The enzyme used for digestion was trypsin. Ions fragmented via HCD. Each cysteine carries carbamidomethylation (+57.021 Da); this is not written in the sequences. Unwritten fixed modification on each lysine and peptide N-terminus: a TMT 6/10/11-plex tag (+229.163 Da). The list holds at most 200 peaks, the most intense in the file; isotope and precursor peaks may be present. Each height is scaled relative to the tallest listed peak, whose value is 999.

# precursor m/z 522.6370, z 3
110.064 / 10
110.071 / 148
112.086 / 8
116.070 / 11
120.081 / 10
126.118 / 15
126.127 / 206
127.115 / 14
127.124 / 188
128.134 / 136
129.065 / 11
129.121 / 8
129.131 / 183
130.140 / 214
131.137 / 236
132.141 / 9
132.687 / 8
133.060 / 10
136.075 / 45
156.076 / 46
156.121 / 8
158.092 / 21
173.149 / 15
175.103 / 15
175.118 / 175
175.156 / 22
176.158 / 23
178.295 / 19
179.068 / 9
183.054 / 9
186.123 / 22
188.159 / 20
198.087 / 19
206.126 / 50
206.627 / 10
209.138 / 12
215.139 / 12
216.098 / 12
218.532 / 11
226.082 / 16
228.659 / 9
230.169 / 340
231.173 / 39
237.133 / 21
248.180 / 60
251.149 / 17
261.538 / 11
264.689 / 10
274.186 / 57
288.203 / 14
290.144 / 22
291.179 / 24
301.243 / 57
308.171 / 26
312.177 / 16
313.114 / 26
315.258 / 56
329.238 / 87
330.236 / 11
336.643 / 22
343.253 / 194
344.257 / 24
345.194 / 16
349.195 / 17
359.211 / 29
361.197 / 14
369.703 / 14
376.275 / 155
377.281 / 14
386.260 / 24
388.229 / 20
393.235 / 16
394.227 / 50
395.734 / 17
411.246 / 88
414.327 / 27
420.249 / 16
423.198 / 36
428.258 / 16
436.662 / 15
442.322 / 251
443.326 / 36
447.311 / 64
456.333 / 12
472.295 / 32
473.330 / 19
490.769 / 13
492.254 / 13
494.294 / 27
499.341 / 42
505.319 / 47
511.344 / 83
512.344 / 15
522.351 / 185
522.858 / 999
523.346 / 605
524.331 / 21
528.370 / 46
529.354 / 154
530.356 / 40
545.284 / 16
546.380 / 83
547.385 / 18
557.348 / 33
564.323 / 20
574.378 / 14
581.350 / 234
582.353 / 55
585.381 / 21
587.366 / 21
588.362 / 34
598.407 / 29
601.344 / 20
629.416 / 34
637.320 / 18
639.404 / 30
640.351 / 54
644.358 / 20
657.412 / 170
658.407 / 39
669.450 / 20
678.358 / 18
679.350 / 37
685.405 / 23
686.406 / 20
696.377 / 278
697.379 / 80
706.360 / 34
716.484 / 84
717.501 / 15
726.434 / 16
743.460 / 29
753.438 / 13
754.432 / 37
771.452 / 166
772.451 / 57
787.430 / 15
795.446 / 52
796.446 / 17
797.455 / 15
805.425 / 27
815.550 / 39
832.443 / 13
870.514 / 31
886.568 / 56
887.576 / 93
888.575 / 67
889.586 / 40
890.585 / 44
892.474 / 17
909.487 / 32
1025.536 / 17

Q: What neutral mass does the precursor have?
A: 1564.889 Da, the result of (m/z minus 1.00728) times 3.

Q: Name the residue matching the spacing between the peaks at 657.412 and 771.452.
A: That is a gap of 114.040, so it matches asparagine (N) (residue mass 114.043).

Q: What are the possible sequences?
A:
1. LVSQNVDGLHVR | 99%

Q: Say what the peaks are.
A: cleaved tag at 230.17, y6 at 696.38, b2 at 442.32, reporter ion at 131.14, y5 at 581.35, reporter ion at 130.14, reporter ion at 126.13, b1 at 343.25, reporter ion at 127.12, reporter ion at 129.13, y1 at 175.12, b4 at 657.41, b5 at 771.45, b3 at 529.35, H immonium at 110.07, reporter ion at 128.13, y3 at 411.25, b3-18 at 511.34, y6 isotope at 697.38, y2 at 274.19, b5 isotope at 772.45, a1 at 315.26, y5 isotope at 582.35, y7 at 795.45, y3^2+ at 206.13, b3 isotope at 530.36, cleaved tag isotope at 231.17, y6-17 at 679.35, b5-17 at 754.43, b2 isotope at 443.33, int(DGLH) at 423.20, a4 at 629.42, y8 at 909.49, b4-18 at 639.40, a5 at 743.46, a2 at 414.33, int(GLH) at 308.17, b1 isotope at 344.26, y5^2+ at 291.18, y4 at 524.33, int(HV) at 237.13, y1-17 at 158.09, y5-17 at 564.32, int(SQ-18) at 198.09, y7 isotope at 796.45, int(LH) at 251.15, b8-17 at 1025.54, y3-18 at 393.24, b3-18 isotope at 512.34, reporter ion at 126.12, y7 2nd isotope at 797.46, b5-18 at 753.44, int(HV-28) at 209.14, int(SQ) at 216.10, y3^2+ isotope at 206.63, reporter ion isotope at 132.14, R-17 immonium at 112.09

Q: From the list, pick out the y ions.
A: y1, y2, y3, y4, y5, y6, y7 and y8.

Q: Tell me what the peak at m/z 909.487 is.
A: m/z 909.487 is assigned as y8, that is, the last 8 residues (NVDGLHVR), charge 1+.